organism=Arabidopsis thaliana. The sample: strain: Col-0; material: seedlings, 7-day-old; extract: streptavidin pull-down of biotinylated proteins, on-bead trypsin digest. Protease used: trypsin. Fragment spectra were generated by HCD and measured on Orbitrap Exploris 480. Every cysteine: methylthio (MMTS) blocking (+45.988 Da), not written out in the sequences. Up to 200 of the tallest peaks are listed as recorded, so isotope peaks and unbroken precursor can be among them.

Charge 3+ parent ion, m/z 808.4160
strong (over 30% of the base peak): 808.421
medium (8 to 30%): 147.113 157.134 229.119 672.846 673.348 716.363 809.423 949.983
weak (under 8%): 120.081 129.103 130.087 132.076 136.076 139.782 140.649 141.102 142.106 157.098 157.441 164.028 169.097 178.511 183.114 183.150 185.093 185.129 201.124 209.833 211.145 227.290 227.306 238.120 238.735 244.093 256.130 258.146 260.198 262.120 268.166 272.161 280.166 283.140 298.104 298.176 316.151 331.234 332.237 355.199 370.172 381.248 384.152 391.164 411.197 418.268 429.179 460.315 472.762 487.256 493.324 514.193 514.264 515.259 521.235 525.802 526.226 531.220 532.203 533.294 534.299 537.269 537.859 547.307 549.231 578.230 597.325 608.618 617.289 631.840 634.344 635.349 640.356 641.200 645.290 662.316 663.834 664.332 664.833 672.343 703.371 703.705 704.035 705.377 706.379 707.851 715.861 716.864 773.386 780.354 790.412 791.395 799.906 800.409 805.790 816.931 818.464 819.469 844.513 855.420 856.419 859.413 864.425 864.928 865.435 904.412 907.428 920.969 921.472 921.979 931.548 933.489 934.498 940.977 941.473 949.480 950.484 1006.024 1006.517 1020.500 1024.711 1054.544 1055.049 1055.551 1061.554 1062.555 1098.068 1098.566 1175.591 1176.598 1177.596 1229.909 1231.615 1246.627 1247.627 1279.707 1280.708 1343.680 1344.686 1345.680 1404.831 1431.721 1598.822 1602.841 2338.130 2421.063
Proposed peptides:
- VESPLGIEGCLPNHSGDVISLLK	confident, 99%
PTMs: only the fixed ones; Molecular formula: C105H175N27O34S2; Monoisotopic mass: 2422.2236 Da; Share of listed intensity explained: 43%; Bonds covered: 13 of 22; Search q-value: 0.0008; Protein match: Cyclin-dependent kinase F-1 (CDKF-1, O80345); Protein's organism: Arabidopsis thaliana; Measured neutral mass: 2422.226 Da
Explained peaks:
| m/z | ion |
|---|---|
| 129.103 | y1-H2O+ |
| 130.087 | y1-NH3+ |
| 147.113 | y1+ |
| 201.124 | a2+ |
| 229.119 | b2+ |
| 260.198 | y2+ |
| 268.166 | internal PLG |
| 280.166 | internal SPL-H2O |
| 298.176 | internal SPL |
| 316.151 | b3+ |
| 355.199 | internal SPLG |
| 381.248 | internal PLGI |
| 460.315 | y4+ |
| 525.802 | y10-H2O++ |
| 631.840 | y12-NH3++ |
| 640.356 | y12++ |
| 703.371 | y20+++ |
| 703.705 | y20+++ 13C |
| 704.035 | y20+++ 13C2 |
| 791.395 | y15-NH3++ |
| 799.906 | y15++ |
| 800.409 | y15++ 13C |
| 808.421 | precursor+++ |
| 844.513 | y8+ |
| 855.420 | y16-H2O++ |
| 864.425 | y16++ |
| 864.928 | y16++ 13C |
| 865.435 | y16++ 13C2 |
| 920.969 | y17++ |
| 921.472 | y17++ 13C |
| 921.979 | y17++ 13C2 |
| 931.548 | y9+ |
| 940.977 | y18-NH3++ |
| 941.473 | y18-NH3++ 13C |
| 949.480 | y18++ |
| 949.983 | y18++ 13C |
| 950.484 | y18++ 13C2 |
| 1006.024 | y19++ |
| 1006.517 | y19++ 13C |
| 1054.544 | y20++ |
| 1098.068 | y21++ |
| 1098.566 | y21++ 13C |
| 1279.707 | y12+ |
| 1280.708 | y12+ 13C |
| 1598.822 | y15+ |